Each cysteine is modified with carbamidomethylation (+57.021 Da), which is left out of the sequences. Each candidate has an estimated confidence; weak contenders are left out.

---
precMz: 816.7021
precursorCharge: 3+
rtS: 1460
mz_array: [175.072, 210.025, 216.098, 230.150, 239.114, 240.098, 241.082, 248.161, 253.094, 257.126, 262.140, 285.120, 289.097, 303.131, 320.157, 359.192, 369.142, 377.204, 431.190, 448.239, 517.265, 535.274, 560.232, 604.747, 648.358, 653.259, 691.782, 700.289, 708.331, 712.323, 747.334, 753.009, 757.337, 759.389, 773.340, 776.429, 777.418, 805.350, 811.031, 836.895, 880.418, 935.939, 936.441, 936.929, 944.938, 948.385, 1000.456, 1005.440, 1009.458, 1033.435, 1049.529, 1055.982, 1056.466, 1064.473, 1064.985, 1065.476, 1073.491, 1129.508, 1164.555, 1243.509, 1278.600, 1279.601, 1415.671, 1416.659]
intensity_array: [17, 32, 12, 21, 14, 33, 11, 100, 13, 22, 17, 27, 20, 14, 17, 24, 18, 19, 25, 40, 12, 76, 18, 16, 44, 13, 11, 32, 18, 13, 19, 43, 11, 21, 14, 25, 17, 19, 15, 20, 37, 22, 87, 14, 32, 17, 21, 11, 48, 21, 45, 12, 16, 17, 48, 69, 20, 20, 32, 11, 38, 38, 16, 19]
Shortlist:
#1 SSQQEESKEHNDLCQLSAETK 0.99
Calculated mass: 2447.0871 Da
Precursor error: -1.1 ppm
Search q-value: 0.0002
Protein's organism: Arabidopsis thaliana
Order not shown by the fragments: K8-E9, C14-Q15, T20-K21
Assigned peaks:
248.161 y2
377.204 y3
448.239 y4
535.274 y5
648.358 y6
936.441 y8
1049.529 y9
1164.555 y10
1278.600 y11
1415.671 y12
708.331 y12++
836.895 y14++
880.418 y15++
944.938 y16++
1009.458 y17++
1073.491 y18++
175.072 b2
303.131 b3
431.190 b4
560.232 b5
1033.435 b9
700.289 b12++
230.150 y2-H2O
359.192 y3-H2O
517.265 y5-H2O
759.389 y7-NH3
935.939 y16-H2O++
1000.456 y17-H2O++
1064.473 y18-H2O++
1064.985 y18-NH3++
285.120 b3-H2O
691.782 b12-NH3++
811.031 precursor-NH3+++
216.098 internal-SQ
257.126 internal-QQ
289.097 internal-CQ
1279.601 y11 isotope

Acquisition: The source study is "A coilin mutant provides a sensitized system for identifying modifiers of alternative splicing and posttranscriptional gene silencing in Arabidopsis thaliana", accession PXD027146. Organism: Arabidopsis thaliana. Experimental condition: strain: Col-0; material: seedlings; time: 2 weeks old. The proteins had been digested by trypsin. Run on Q Exactive, fragmented with HCD.